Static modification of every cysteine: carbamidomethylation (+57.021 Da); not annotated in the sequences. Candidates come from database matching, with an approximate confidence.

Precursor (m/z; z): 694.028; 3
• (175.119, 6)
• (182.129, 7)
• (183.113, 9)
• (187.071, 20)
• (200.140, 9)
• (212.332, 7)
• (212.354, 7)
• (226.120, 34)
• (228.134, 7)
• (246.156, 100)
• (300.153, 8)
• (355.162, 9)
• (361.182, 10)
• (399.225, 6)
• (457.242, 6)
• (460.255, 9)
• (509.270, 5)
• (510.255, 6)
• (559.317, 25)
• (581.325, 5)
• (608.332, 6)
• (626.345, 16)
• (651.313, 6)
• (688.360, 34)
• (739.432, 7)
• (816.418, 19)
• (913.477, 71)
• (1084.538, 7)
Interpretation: QVLEGVIAGEGNPQEVVDAR
Reliability: 99%
Calculated monoisotopic mass: 2079.0596 Da | Explained intensity: 91% | Backbone bonds with an ion: 12 of 19 | Source protein: Aspartyl/glutamyl-tRNA(Asn/Gln) amidotransferase subunit B (gatB, A0AAJ5VEL0) | Location: 418-437 | Neutral mass: 2079.062 Da | Residues the ladder does not order: Q1-V2, L3-V6, A8-E10, G11-N12
Identified fragments: y1+ (175.12), int(EG) (187.07), a2+ (200.14), int(PQ) (226.12), b2+ (228.13), y2+ (246.16), int(LEG) (300.15), int(PQE) (355.16), y3+ (361.18), int(VLEG) (399.23), y8++ (457.24), y4+ (460.26), b5-H2O+ (509.27), b5-NH3+ (510.26), y5+ (559.32), b6-H2O+ (608.33), b6+ (626.35), y6+ (688.36), b7+ (739.43), y7+ (816.42), y8+ (913.48), y10+ (1084.54)

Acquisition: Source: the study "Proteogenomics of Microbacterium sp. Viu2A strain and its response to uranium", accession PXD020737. Sample from Microbacterium sp. The sample: strain: Viu2A. The digesting enzyme was trypsin. Source instrument: Q Exactive HF.